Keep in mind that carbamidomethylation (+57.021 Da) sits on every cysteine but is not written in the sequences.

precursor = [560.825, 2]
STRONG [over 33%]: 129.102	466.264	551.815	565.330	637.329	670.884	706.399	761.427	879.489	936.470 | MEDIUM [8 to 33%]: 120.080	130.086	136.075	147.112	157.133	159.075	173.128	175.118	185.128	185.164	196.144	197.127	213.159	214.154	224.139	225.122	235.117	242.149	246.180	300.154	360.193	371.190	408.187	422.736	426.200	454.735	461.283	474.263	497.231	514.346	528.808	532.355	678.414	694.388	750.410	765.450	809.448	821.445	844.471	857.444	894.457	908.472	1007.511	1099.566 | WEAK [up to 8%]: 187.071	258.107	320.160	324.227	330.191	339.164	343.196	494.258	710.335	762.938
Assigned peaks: 147.11 [y1 +K]; 246.18 [y2 +V]; 466.26 [y4 +GY]; 565.33 [y5 +V]; 678.41 [y6 +I]; 765.45 [y7 +S]; 879.49 [y8 +N]; 242.15 [b2 +QL]; 129.10 [y1-H2O]; 130.09 [y1-NH3]; 224.14 [b2-H2O]; 225.12 [b2-NH3]; 339.16 [b3-NH3]; 426.20 [b4-NH3]; 694.39 [b7-H2O]; 857.44 [b8-H2O]; 214.15 [a2]; 551.82 [precursor-H2O++]; 320.16 [internal VGY]; 136.08 [immonium Y]
Top candidate: QLNSIVGYVK, fairly confident, 90%
Molecular formula: C51H85N13O15
Share of listed intensity explained: 34%
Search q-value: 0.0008
Protein: Exocyst complex component 5 (sec-10, Q18406)
Position in protein: 494-503
Organism: Caenorhabditis elegans
Neutral mass: 1119.635 Da
Order not shown by the fragments: Q1-L2, G7-Y8

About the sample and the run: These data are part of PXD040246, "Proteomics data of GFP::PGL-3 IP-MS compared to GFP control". Species: Caenorhabditis elegans. The sample: material: embryos; treatment: heat stress (26 °C); extract: GFP-Trap immunoprecipitation. Protein cleavage by trypsin. The fragmentation method was HCD, and the measurements were made on Orbitrap Exploris 480.